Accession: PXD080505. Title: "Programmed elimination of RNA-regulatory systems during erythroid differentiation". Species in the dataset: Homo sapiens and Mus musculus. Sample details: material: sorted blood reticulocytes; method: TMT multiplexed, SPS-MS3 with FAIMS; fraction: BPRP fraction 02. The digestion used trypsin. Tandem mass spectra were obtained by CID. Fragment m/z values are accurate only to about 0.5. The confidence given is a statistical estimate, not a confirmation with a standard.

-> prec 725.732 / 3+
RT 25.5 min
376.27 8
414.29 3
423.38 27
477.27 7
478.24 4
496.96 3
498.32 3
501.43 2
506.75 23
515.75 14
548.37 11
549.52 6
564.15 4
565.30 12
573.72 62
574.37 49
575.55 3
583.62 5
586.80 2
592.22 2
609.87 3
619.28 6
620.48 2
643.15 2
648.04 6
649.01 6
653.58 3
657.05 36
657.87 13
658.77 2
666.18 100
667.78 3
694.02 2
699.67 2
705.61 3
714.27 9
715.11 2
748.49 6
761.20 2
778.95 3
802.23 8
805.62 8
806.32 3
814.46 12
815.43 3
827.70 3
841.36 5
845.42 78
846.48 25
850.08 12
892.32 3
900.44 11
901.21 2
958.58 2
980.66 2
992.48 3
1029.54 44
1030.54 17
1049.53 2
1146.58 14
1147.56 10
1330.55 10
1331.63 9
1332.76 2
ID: SQK(tmt)PSNSAPGFPEAATK(tmt) [0.99]
PTMs: a TMT 6/10/11-plex tag on K3 and a TMT 6/10/11-plex tag on K17
Elemental formula: C90[13C]8H157N23[15N]2O30
Theoretical neutral mass: 2174.1737 Da
Backbone bonds with an ion: 11 of 16
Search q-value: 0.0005
Taxon: Mus musculus
Labelled peaks: 376.27 -> y1, 423.38 -> y6 2+, 477.27 -> y2, 496.96 -> y7 2+, 506.75 -> b8-NH3 2+ or b8-H2O 2+, 515.75 -> b8 2+, 548.37 -> y3, 565.30 -> y9-NH3 2+ or y9-H2O 2+, 573.72 -> y9 2+, 619.28 -> y4, 657.05 -> b11-H2O 2+, 666.18 -> b11 2+, 714.27 -> b12 2+, 748.49 -> y5, 778.95 -> b13 2+, 802.23 -> y14 2+, 814.46 -> b14 2+, 845.42 -> y6, 846.48 -> y6 isotope, 850.08 -> b15 2+, 900.44 -> b16 2+, 958.58 -> b7, 992.48 -> y7, 1029.54 -> b8, 1030.54 -> b8 isotope, 1049.53 -> y8, 1146.58 -> y9, 1147.56 -> y9 isotope, 1330.55 -> b11, 1331.63 -> b11 isotope